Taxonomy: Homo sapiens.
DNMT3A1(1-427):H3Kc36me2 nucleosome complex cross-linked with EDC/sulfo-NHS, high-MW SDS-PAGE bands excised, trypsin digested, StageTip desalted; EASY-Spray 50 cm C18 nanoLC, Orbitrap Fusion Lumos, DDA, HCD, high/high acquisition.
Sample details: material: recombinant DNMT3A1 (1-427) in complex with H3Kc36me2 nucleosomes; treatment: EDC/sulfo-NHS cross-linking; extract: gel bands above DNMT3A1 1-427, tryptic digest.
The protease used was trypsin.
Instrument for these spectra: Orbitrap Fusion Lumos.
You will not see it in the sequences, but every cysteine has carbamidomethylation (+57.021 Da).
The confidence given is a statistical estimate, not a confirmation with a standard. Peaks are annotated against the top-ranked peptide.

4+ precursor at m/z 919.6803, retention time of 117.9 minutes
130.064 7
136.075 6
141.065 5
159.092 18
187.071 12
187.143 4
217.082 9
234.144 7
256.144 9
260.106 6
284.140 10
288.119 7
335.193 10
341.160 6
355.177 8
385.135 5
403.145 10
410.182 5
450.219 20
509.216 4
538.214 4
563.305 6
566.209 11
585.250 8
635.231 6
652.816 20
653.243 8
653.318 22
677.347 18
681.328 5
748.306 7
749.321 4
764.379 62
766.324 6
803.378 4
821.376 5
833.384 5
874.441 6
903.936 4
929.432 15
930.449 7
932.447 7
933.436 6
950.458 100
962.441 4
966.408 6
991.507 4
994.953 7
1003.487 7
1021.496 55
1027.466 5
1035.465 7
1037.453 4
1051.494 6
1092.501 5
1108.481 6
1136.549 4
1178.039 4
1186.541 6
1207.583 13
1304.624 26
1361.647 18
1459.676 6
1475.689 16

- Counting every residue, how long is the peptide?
  The peptide has 34 residues.

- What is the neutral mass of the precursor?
  Mass (neutral) 3674.692 Da, computed as (m/z − 1.00728) × 4.

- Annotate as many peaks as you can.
  234.144,y2 +SK
335.193,y3 +T
450.219,y4 +D
563.305,y5 +I
677.347,y6 +N
764.379,y7 +S
950.458,y8 +W
1021.496,y9 +A
1207.583,y10 +W
1304.624,y11 +P
652.816,y11++
1361.647,y12 +G
681.328,y12++
1475.689,y13 +N
187.071,b2 +AD
288.119,b3 +T
403.145,b4 +D
566.209,b5 +Y
653.243,b6 +S
766.324,b7 +I
966.408,b9 +AE
1108.481,b11 +AA
1186.541,b23++
932.447,y8-H2O
933.436,y8-NH3
1003.487,y9-H2O
385.135,b4-H2O
635.231,b6-H2O
1035.465,b20-H2O++
1092.501,b21-NH3++
538.214,a5
217.082,internal-DT
256.144,internal-PW-CO
284.140,internal-PW
341.160,internal-GPW
355.177,internal-PWA
136.075,imm Y
653.318,y11++ isotope

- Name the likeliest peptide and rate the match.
  ADTDYSIAEAAFNKGETAMTINGPWAWSNIDTSK (very high, 99%)

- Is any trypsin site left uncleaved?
  1, namely after K14.

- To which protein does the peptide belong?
  Maltose/maltodextrin-binding periplasmic protein (malE, P0AEX9, Escherichia coli), residues 232 to 265.